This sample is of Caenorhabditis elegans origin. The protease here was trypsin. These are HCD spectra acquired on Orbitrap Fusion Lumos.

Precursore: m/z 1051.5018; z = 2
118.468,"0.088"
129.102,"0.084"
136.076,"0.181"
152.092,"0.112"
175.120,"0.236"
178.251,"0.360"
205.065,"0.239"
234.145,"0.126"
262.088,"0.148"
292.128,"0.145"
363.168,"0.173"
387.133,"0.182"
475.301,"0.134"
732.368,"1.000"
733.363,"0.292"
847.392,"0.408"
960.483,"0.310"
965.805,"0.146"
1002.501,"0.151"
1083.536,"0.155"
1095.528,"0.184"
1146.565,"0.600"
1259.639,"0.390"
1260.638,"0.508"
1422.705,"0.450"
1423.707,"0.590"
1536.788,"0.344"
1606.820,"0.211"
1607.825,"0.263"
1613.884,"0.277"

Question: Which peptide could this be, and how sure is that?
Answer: GM(ox)YQALYIWIDGSGENIR
Estimated confidence: 99%
Alternatives: nothing close

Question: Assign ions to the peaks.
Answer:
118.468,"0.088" ?
129.102,"0.084" ?
136.076,"0.181" Y immonium
152.092,"0.112" ?
175.120,"0.236" y1
178.251,"0.360" ?
205.065,"0.239" b2
234.145,"0.126" ?
262.088,"0.148" ?
292.128,"0.145" internal-YQ
363.168,"0.173" internal-YQA
387.133,"0.182" ?
475.301,"0.134" ?
732.368,"1.000" y7
733.363,"0.292" ?
847.392,"0.408" y8
960.483,"0.310" y9
965.805,"0.146" ?
1002.501,"0.151" ?
1083.536,"0.155" ?
1095.528,"0.184" ?
1146.565,"0.600" y10
1259.639,"0.390" y11
1260.638,"0.508" y11 M+1
1422.705,"0.450" y12
1423.707,"0.590" y12 M+1
1536.788,"0.344" ?
1606.820,"0.211" y14
1607.825,"0.263" y14 M+1
1613.884,"0.277" ?

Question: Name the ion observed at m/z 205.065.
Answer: m/z 205.065 is labelled b2, which refers to the first 2 residues (GM), charge 1+.

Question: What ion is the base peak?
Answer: The peak at m/z 732.368 is assigned to y7, which represents the last 7 residues (GSGENIR), charge 1+.

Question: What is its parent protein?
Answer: Glutamine synthetase (gln-3, Q9U307), residues 29 to 46.